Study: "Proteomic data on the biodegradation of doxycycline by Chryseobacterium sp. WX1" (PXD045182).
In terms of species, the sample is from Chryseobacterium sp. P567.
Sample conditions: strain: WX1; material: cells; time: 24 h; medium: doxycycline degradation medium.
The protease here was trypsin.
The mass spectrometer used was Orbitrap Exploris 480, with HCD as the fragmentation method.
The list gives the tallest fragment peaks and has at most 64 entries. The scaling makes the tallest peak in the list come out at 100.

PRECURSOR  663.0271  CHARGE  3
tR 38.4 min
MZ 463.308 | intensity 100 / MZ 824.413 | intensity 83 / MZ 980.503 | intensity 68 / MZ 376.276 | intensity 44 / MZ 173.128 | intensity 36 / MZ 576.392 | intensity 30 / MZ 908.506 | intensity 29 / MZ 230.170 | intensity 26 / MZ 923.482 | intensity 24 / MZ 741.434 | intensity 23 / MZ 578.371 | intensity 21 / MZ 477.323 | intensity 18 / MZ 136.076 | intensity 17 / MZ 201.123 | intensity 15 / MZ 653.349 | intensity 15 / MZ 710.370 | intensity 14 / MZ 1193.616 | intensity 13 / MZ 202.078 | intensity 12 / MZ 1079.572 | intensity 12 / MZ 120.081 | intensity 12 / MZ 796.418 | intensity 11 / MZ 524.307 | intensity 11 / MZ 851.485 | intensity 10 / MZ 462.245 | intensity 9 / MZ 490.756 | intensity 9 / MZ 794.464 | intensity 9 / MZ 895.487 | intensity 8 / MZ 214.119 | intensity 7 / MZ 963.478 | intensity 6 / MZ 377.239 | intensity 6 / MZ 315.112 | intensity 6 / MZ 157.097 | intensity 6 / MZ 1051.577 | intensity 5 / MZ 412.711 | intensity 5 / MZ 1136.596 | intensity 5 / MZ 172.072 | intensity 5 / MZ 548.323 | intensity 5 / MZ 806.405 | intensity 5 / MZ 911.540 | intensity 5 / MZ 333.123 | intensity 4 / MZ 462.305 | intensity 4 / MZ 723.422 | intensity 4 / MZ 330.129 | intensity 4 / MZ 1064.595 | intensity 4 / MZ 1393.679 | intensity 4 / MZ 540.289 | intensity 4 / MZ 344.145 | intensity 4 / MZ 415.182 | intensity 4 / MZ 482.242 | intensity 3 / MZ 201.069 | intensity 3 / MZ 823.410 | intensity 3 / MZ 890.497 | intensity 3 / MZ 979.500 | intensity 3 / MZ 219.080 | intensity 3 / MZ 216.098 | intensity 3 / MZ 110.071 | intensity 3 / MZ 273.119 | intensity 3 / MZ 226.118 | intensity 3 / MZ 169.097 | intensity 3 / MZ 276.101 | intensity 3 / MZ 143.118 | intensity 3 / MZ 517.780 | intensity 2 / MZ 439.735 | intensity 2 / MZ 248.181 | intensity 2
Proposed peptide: (+229.16)-FFEGNVGVGGMSISK(+229.16)
Assignment confidence: 99%
Precursor mass error: -2.8 ppm
Intensity explained: 77%
Cleavages seen: 13 of 14
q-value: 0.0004
From protein: Porin family protein (EU348_06480, A0A411DKF3)
Residues: 112-126
Precursor neutral mass: 1986.059 Da
Cleavage: one end was not made by the enzyme
Interpreted peaks: imm F (120.081); int VG (157.097); int GN (172.072); int SI-CO (173.128); int MS-H2O (201.069); int SI (201.123); int NV (214.119); int MS (219.080); cleaved tag (230.170); int GMS (276.101); int GGMS (333.123); y1 (376.276); b1 (377.239); y2 (463.308); b2 (524.307); y3 (576.392); b3 (653.349); b4 (710.370); y5 (794.464); a5 (796.418); b5-H2O (806.405); b5 (824.413); y6 (851.485); y7-H2O (890.497); a6 (895.487); y7 (908.506); b6 (923.482); b7-NH3 (963.478); b7 (980.503); a8 (1051.577); y9 (1064.595); b8 (1079.572); b9 (1136.596); b10 (1193.616); b12-H2O (1393.679)